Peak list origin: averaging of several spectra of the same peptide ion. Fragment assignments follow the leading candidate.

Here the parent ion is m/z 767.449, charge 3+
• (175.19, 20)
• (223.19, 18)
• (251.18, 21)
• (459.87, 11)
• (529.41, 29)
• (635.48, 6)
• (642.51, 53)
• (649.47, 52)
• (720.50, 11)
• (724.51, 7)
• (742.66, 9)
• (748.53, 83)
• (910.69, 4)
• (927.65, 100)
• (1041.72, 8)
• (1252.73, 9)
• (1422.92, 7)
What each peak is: y1 = 175.19, y4 = 529.41, y5 = 642.51, y8 = 927.65, y11 2+ = 635.48, b2 = 251.18, b6 = 649.47, b7 = 748.53, b9 2+ = 459.87, y6-NH3 = 724.51, y8-NH3 = 910.69, y11-NH3 = 1252.73, y13-NH3 = 1422.92, a2 = 223.19, y13 2+ or a7 = 720.50
Top candidate: HIVEGIVIGLDNLDAVIQIIR (high, 99%)
Calculated monoisotopic mass: 2299.3264 Da
Matched intensity: 96%
Backbone bonds with an ion: 9 of 20

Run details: The origin of the sample is Zea mays. Fragment ions were generated by HCD. Fragment masses are of low resolution, good to about 0.5 m/z.